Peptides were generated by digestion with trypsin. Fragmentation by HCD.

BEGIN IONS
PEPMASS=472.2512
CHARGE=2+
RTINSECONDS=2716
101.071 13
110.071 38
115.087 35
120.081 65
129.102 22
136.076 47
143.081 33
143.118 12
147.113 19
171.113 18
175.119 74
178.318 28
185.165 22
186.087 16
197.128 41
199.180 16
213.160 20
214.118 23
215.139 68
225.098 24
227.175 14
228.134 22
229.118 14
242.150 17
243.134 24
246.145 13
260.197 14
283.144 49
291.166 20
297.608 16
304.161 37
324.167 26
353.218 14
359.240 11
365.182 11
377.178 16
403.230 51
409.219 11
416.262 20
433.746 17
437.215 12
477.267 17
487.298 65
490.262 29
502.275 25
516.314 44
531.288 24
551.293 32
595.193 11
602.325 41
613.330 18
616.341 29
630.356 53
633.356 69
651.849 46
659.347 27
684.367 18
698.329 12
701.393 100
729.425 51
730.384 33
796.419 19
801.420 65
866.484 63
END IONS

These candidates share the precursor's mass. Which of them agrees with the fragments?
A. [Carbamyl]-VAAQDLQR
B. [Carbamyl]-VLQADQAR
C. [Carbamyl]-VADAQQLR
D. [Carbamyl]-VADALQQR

Choose A, [Carbamyl]-VAAQDLQR. Matched b and y ions by option: 8 for A, 3 for B, 6 for C and 5 for D.

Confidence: good
Peak annotations: imm. Q = 101.071, a1 = 115.087, b1 = 143.081, y1 = 175.119, b2 = 214.118, y3 = 416.262, y4 = 531.288, y5 = 659.347, y6 = 730.384, y7 = 801.420